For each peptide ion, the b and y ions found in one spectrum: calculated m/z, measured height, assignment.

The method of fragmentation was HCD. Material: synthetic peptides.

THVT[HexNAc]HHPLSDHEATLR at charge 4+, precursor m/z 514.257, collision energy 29
175.119 15 y1
239.114 75 b2
288.203 3 y2
338.182 29 b3
363.698 13 y6++
380.200 11 y10+++
389.251 10 y3
421.212 3 y7++
425.886 8 y11+++
460.288 37 y4
464.728 11 y8++
489.232 4 b11+++
521.270 6 y9++
563.786 7 b8++
569.796 100 y10++
589.330 23 y5
605.971 6 y14+++
638.326 23 y11++
664.815 6 b10++
706.855 11 y12++
726.389 14 y6
841.416 3 y7
928.448 16 y8
1126.564 3 b8
1138.585 28 y10
1275.644 2 y11

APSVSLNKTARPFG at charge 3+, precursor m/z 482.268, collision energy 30
169.097 19 b2
223.108 2 y2
256.129 6 b3
320.160 9 y3
324.677 2 y6++
355.198 6 b4
388.724 5 y7++
399.229 2 b8++
445.746 6 y8++
449.753 2 b9++
476.262 9 y4
502.288 4 y9++
545.804 33 y10++
547.299 23 y5
595.338 23 y11++
638.854 100 y12++
648.346 44 y6
687.380 31 y13++
776.441 10 y7
890.484 13 y8
1003.568 2 y9
1090.600 6 y10

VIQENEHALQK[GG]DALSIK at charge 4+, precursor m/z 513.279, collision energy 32
147.113 71 y1
213.160 56 b2
260.197 30 y2
341.218 8 b3
347.229 67 y3
444.761 14 y7++
460.313 38 y4
508.790 8 y8++
531.350 75 y5
600.851 7 y10++
613.318 24 y15+++
646.377 100 y6
651.013 8 y16+++
669.380 29 y11++
733.902 10 y12++
790.923 29 y13++
888.515 42 y7
919.474 19 y15++
1016.573 23 y8
1129.658 12 y9
1200.695 9 y10

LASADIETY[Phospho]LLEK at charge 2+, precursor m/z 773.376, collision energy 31
147.113 18 y1
185.128 86 b2
272.160 43 b3
276.155 21 y2
343.198 7 b4
389.239 26 y3
458.225 39 b5
488.225 3 y7++
502.324 23 y4
544.767 3 y8++
571.309 5 b6
681.315 5 y11++
745.353 36 y5
846.401 99 y6
975.443 82 y7
1044.429 2 b9
1088.527 82 y8
1203.554 100 y9
1274.592 43 y10
1361.624 64 y11
1432.661 15 y12

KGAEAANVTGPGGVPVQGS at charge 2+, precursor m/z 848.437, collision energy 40
106.050 46 y1
163.071 7 y2
186.124 11 b2
257.161 11 b3
291.130 100 y3
386.203 22 b4
390.198 13 y4
457.241 28 b5
487.251 98 y5
498.759 2 b11++
527.270 2 b12++
528.278 37 b6
555.781 2 b13++
586.320 4 y6
642.321 41 b7
741.389 46 b8
767.405 4 b17++
797.415 7 y9
842.437 30 b9
854.437 4 y10
899.458 35 b10
1053.532 4 b12
1110.554 26 b13
1209.622 17 b14

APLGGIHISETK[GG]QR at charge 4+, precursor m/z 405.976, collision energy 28
152.092 3 y2++
169.097 34 b2
175.119 23 y1
273.161 3 y3++
282.181 4 b3
303.178 93 y2
323.685 10 y4++
339.203 1 b4
396.224 2 b5
409.226 12 y9+++
423.745 3 b9++
428.234 22 y10+++
440.242 3 b12+++
482.928 2 b13+++
484.935 6 y12+++
509.308 3 b6
517.286 25 y13+++
538.790 4 b11++
545.315 17 y3
556.794 22 y8++
613.336 57 y9++
641.847 57 y10++
646.367 21 b7
670.357 100 y11++
726.900 18 y12++
775.406 8 y5
862.438 37 y6
975.526 13 b10
1112.581 2 y8

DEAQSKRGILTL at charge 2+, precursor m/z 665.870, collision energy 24
233.150 26 y2
245.077 31 b2
316.114 17 b3
346.234 6 y3
444.173 17 b4
493.257 17 b9++
508.317 14 y9++
531.205 9 b5
543.835 67 y10++
549.799 77 b10++
600.323 85 b11++
608.356 100 y11++
672.440 11 y6
800.535 6 y7
815.401 11 b7
887.567 23 y8
985.506 24 b9
1015.626 9 y9
1098.590 9 b10

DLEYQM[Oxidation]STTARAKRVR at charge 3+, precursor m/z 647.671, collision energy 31
175.119 10 y1
229.118 84 b2
274.187 2 y2
358.161 52 b3
428.783 3 y7++
479.307 6 y8++
521.224 6 b4
529.831 8 y9++
573.347 27 y10++
646.864 49 y11++
649.283 2 b5
710.894 71 y12++
792.425 100 y13++
856.947 68 y14++

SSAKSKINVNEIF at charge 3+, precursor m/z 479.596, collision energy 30
166.086 100 y1
175.071 27 b2
279.170 8 y2
374.203 3 b4
408.213 11 y3
458.267 6 b9++
461.235 3 b5
515.288 11 b10++
522.256 3 y4
579.809 57 b11++
589.330 4 b6
621.324 10 y5
636.351 8 b12++
702.414 4 b7
735.367 44 y6
816.457 4 b8
848.451 7 y7
915.526 6 b9
1158.611 3 b11

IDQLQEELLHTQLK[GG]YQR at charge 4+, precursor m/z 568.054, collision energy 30
175.119 19 y1
229.118 43 b2
303.178 20 y2
354.693 8 y4++
357.177 92 b3
411.235 7 y5++
434.242 3 y9+++
466.241 81 y3
470.261 24 b4
471.937 3 y10+++
475.264 2 y6++
525.788 5 y7++
594.318 63 y8++
598.320 7 b5
600.651 4 y13+++
638.346 5 y14+++
650.860 41 y9++
656.346 6 b15+++
707.402 48 y10++
708.379 43 y4
727.362 5 b6
771.923 53 y11++
781.415 3 b13++
821.463 15 y5
836.444 100 y12++
856.405 5 b7
900.474 57 y13++
949.521 19 y6
957.016 43 y14++
1050.569 31 y7
1187.628 14 y8
1300.712 4 y9